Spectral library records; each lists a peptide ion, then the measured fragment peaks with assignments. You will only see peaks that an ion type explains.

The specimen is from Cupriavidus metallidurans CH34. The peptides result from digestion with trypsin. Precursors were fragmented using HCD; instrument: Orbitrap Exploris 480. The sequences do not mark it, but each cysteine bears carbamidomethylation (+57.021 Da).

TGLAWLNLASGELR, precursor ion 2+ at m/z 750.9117
- 159.076 | 18 = b2
- 159.092 | 44 = immonium W
- 175.119 | 41 = y1
- 228.135 | 10 = internal LN
- 258.124 | 16 = internal AW
- 272.159 | 61 = b3
- 288.203 | 22 = y2
- 343.197 | 22 = b4
- 529.277 | 16 = b5
- 561.299 | 21 = y5
- 632.337 | 47 = y6
- 745.417 | 28 = y7
- 842.434 | 10 = y8-NH3
- 859.463 | 100 = y8
- 972.545 | 95 = y9
- 1158.620 | 83 = y10
- 1229.655 | 28 = y11
Confidence in the match: secure, 99%